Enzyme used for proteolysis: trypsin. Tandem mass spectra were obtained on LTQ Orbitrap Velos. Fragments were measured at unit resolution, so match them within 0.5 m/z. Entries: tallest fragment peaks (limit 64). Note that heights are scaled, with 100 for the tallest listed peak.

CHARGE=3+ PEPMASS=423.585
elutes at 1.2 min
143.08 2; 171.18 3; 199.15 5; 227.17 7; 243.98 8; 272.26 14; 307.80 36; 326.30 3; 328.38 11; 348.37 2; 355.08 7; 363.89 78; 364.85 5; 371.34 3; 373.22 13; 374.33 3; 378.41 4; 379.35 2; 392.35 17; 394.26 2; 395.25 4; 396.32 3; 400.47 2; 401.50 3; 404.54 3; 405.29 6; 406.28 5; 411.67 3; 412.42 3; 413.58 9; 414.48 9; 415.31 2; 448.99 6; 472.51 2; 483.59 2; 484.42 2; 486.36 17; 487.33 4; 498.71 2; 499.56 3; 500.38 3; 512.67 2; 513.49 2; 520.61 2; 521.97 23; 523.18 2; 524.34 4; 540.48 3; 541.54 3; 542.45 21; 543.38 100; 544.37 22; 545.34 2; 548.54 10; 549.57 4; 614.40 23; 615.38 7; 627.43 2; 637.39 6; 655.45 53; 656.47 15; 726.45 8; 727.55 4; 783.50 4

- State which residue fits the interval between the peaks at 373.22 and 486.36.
  They sit 113.14 apart, and that matches leucine or isoleucine (L/I) (residue mass 113.08).

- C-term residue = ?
  Lysine, i.e. K.

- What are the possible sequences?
  LLVSELAGIEPK
Certainty: very high, 99%
Could also be: nothing close

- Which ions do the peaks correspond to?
  307.80 → y_6^2+
326.30 → b_3
328.38 → b_6^2+
363.89 → b_7^2+
373.22 → y_3
374.33 → y_3 M+1
392.35 → b_8^2+
486.36 → y_4
487.33 → y_4 M+1
521.97 → y_10^2+
524.34 → b_5-H2O
542.45 → b_5
543.38 → y_5
544.37 → y_5 M+1
614.40 → y_6
615.38 → y_6 M+1
637.39 → b_6-H2O
655.45 → b_6
656.47 → b_6 M+1
726.45 → b_7
783.50 → b_8

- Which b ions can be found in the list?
  b3, b5, b6, b7 and b8.

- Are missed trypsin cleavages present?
  No missed sites.

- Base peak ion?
  At m/z 543.38 the ion is y_5, which denotes the last 5 residues (GIEPK), charge 1+.